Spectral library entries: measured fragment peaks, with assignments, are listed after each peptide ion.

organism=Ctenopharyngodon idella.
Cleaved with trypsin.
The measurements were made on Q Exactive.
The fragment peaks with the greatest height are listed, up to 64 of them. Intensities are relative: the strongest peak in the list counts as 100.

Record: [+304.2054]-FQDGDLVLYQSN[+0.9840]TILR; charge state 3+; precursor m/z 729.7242
101.071	9	Q immonium
136.075	86	Y immonium
139.086	3	?
141.093	4	?
143.100	5	?
145.109	3	?
147.044	3	?
147.109	5	?
149.116	3	?
156.113	4	?
158.092	6	y1-NH3
171.076	3	?
175.119	37	y1
181.097	10	?
185.165	5	internal LV-CO
187.144	4	internal TI-CO
198.087	3	internal QS-H2O
201.182	4	?
203.183	3	?
213.159	3	internal LV
215.138	4	internal TI
216.097	3	internal QS
219.192	4	?
221.193	3	?
249.159	14	internal LY-CO
261.099	5	?
271.176	12	y2-NH3
275.102	3	?
277.154	4	internal LY
288.082	5	internal DGD
288.202	10	y2
292.128	9	internal YQ
305.207	8	?
401.286	8	y3
407.724	5	y7-H2O 2+
416.140	4	internal QDGD
424.281	4	a1
434.208	4	?
452.275	28	b1
458.307	3	?
502.334	89	y4
571.356	4	?
580.334	15	b2
599.349	4	y5-H2O
600.338	4	y5-NH3
617.360	24	y5
687.370	3	y6-NH3
695.360	18	b3
704.391	44	y6
752.382	3	b4
814.440	4	y7-H2O
815.427	11	y7-NH3
832.450	25	y7
866.408	6	?
867.408	100	b5
952.497	7	a6
978.496	3	y8-NH3
979.493	5	?
980.492	58	b6
995.513	28	y8
1051.567	4	a7
1079.561	32	b7
1108.596	17	y9
1192.645	8	b8
How sure: confident, 99%

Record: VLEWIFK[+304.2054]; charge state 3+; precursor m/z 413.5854
102.055	4	E immonium
103.054	26	?
129.102	12	?
130.065	30	?
130.086	8	?
132.081	10	?
141.102	6	?
143.101	12	?
145.100	4	?
145.110	8	?
147.109	6	?
149.116	4	?
153.066	5	?
153.108	11	?
157.061	10	?
159.091	63	W immonium
161.110	5	?
163.097	4	?
165.070	5	?
166.102	4	?
170.060	4	?
185.165	75	a2
187.086	9	?
191.085	25	?
198.128	17	?
201.183	45	?
203.183	14	?
205.190	13	?
210.128	4	?
213.117	3	?
213.159	81	b2
215.121	11	?
215.139	5	internal LE-CO
219.193	32	?
221.194	8	?
223.200	8	?
227.154	9	?
243.133	18	internal LE
253.226	5	?
255.149	12	?
270.123	17	?
272.175	21	internal WI-CO
279.106	6	?
288.133	18	internal EW-CO
298.117	16	internal EW-H2O
300.170	4	internal WI
305.209	9	tag ion
310.148	4	?
316.128	24	internal EW
342.202	39	b3
354.217	5	?
395.166	6	?
396.167	16	?
397.159	5	?
401.219	4	?
411.202	3	internal LEW-H2O
429.212	18	internal LEW
450.310	4	?
451.314	100	y1
500.287	6	a4
514.300	4	?
528.279	10	b4
598.382	36	y2
711.466	4	y3
How sure: fairly confident, 95%

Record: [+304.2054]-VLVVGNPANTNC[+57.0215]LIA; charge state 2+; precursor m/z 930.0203
132.077	10	?
133.043	10	C(cam) immonium
141.102	3	internal PA-CO
143.100	11	?
145.109	5	?
169.097	4	internal PA
175.119	3	?
199.181	5	?
203.139	3	y2
216.098	17	internal NT
219.190	3	?
227.253	3	?
246.127	16	?
259.092	3	?
268.091	3	?
271.141	4	internal VGN
274.123	5	?
275.080	12	internal NC[+57.0215]
283.140	22	internal NPA
285.119	15	?
305.209	15	tag ion
312.128	4	?
328.170	5	?
358.254	3	?
366.177	9	?
376.129	4	internal TNC[+57.0215]
376.283	14	a1
381.154	3	?
384.188	11	internal PANT
388.164	6	internal NC[+57.0215]L
398.202	3	?
399.164	4	?
403.276	3	?
404.277	88	b1
443.784	5	?
490.168	4	internal NTNC[+57.0215]
492.311	9	?
498.231	13	internal PANTN
517.362	62	b2
519.317	10	?
523.262	5	?
527.828	3	?
567.252	4	?
588.435	13	a3
616.430	89	b3
626.866	3	?
635.375	12	?
658.258	10	internal PANTNC[+57.0215]
715.497	51	b4
718.393	5	?
763.906	4	?
772.407	12	?
772.521	14	b5
772.911	13	?
858.566	5	a6
885.547	4	?
886.561	100	b6
888.551	5	?
1054.660	29	b8
1055.646	12	?
1168.680	10	b9
How sure: confident, 99%

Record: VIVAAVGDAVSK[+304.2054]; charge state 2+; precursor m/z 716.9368
143.082	3	internal AA
143.100	14	?
143.118	12	internal VA-CO
145.109	12	?
147.162	3	?
161.111	5	?
171.112	28	internal VA
185.165	63	a2
197.128	4	?
201.183	27	?
213.160	100	b2
219.192	22	?
233.132	4	?
239.177	3	?
242.150	46	internal VAA
270.180	11	?
272.123	6	internal VGD
284.197	17	internal IVA
305.210	4	tag ion
312.227	32	b3
313.224	17	?
320.164	4	?
327.238	7	?
341.217	30	internal VAAV
343.161	7	internal AVGD
355.233	33	internal IVAA
383.264	21	b4
398.244	4	?
409.281	5	?
426.303	5	a5
440.287	11	?
451.317	20	y1
454.302	16	b5
485.231	5	?
538.348	60	y2
637.414	17	y3
708.447	22	y4
823.472	13	y5
880.502	53	y6
979.566	13	y7
1050.598	6	y8
1121.633	6	y9
How sure: confident, 99%

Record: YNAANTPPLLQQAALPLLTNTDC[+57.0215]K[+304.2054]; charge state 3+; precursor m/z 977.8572
101.071	30	Q immonium
136.076	68	Y immonium
139.086	10	?
143.100	27	?
166.102	10	?
175.119	10	?
183.149	82	?
186.088	9	?
200.103	21	?
201.183	39	?
205.190	20	?
211.144	100	?
215.139	8	?
216.097	24	?
219.192	24	?
240.098	24	?
242.150	20	?
257.124	34	internal NAA
259.092	11	?
261.101	22	?
271.139	11	internal QAA
278.114	63	b2
280.201	10	?
305.209	23	tag ion
308.197	33	internal PPL
324.228	34	internal PLL
325.225	9	?
349.150	60	b3
370.210	12	?
375.165	24	?
382.173	9	?
418.293	24	?
420.186	8	b4
421.280	46	internal PPLL
428.258	12	?
451.313	33	y1
517.374	8	?
549.339	33	internal PPLLQ
573.230	10	?
611.346	72	y2
612.341	12	?
617.264	11	b6-H2O
618.250	22	b6-NH3
635.274	37	b6
677.399	38	internal PPLLQQ
683.871	9	?
726.370	26	y3
748.433	35	?
819.470	38	?
827.419	36	y4
924.443	10	b9-H2O
925.433	9	b9-NH3
932.552	25	?
941.461	19	y5
942.467	35	b9
1042.504	34	y6
1061.513	8	?
1152.680	8	?
1155.585	21	y7
1347.715	10	y9-H2O
1348.693	8	y9-NH3
1365.723	83	y9
1367.705	8	?
2241.908	9	?
How sure: confident, 99%